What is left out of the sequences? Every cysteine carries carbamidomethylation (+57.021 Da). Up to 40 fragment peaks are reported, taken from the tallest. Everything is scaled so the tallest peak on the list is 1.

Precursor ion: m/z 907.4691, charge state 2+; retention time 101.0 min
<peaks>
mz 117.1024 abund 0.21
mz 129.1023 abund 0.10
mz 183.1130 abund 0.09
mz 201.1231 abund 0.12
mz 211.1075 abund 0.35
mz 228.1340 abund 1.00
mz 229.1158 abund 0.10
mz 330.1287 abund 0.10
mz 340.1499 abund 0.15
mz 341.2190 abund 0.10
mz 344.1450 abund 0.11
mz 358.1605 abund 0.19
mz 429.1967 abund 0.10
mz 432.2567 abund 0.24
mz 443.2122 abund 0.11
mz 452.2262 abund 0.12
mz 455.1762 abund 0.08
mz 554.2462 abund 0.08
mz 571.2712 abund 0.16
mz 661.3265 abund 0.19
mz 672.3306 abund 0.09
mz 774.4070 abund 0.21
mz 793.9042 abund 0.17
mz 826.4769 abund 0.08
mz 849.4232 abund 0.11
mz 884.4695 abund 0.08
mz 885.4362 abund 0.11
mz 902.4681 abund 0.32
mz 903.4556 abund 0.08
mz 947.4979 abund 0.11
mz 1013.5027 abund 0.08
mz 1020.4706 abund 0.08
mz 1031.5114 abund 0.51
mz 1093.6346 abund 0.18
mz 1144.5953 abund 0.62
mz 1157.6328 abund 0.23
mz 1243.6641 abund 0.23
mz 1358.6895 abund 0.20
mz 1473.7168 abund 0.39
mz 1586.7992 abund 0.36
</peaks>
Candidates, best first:
1. VQIDDVLEQLNDREK, firm
Chemical formula: C76H128N22O29; Calculated mass: 1812.9218 Da; Precursor mass error: +1.0 ppm; Share of listed intensity explained: 77%; Bond coverage: 10 of 14; Protein's organism: Helicobacter cinaedi; Observed mass: 1812.924 Da; Residues whose order the peaks leave open: V1-Q2, N11-D12, R13-K15
Marked peaks: 129.1023 [y1-18], 201.1231 [internal-ID-28], 211.1075 [b2-17], 228.1340 [b2], 229.1158 [internal-ID], 330.1287 [internal-DDV], 341.2190 [b3], 344.1450 [internal-IDD], 432.2567 [y3], 443.2122 [internal-IDDV], 554.2462 [b5-17], 571.2712 [b5], 661.3265 [y5], 774.4070 [y6], 793.9042 [y13^2+], 849.4232 [y14-17^2+], 885.4362 [y7-17], 902.4681 [y7], 1013.5027 [y8-18], 1031.5114 [y8], 1144.5953 [y9], 1243.6641 [y10], 1358.6895 [y11], 1473.7168 [y12], 1586.7992 [y13]

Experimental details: This sample is of Helicobacter cinaedi CCUG 18818 = ATCC BAA-847 origin. Recorded for this sample: strain: ATCC BAA-847. Enzyme used for proteolysis: trypsin. MS/MS acquired on Q Exactive HF.